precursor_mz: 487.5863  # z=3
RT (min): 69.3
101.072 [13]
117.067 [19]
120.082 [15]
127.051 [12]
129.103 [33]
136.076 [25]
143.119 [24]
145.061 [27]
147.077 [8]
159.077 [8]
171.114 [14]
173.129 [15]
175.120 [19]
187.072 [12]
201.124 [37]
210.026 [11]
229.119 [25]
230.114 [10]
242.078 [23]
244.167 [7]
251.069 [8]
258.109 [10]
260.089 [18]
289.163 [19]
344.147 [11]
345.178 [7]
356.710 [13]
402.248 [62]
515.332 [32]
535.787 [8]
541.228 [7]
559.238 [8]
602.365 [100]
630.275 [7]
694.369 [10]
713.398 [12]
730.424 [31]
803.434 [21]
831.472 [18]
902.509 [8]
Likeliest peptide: GSDLDAATQSLLNR
Probability: 0.99
Not ruled out: -
PTMs: none
Calculated mass: 1459.7267 Da
Error: +7.1 ppm
Matched intensity: 76%
Backbone bonds with an ion: 10 of 13
Neutral mass: 1459.737 Da
Cleavage: one end was not made by the enzyme
Residues whose order the peaks leave open: G1-S2, L4-A6
Peak assignments: {"y1": 175.120, "y2": 289.163, "y3": 402.248, "y4": 515.332, "y5": 602.365, "y6": 730.424, "y7": 831.472, "y8": 902.509, "b2": 145.061, "b3": 260.089, "b6": 559.238, "b7": 630.275, "y6-17": 713.398, "y6-18^2": 356.710, "y10-18^2": 535.787, "b2-18": 127.051, "b3-18": 242.078, "b6-18": 541.228, "a2": 117.067, "internal DA-28": 159.077, "internal SL-28": 173.129, "internal DA": 187.072, "internal SL": 201.124, "internal DL": 229.119, "internal TQ": 230.114, "internal DAA": 258.109, "internal DLD": 344.147, "Q immonium": 101.072}

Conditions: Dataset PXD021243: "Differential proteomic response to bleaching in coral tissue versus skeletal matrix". Experimental condition: organism: Montipora capitata; material: skeletal matrix; treatment: non-bleached. Protein digestion was performed with trypsin. MS/MS on Q Exactive, fragmentation by HCD.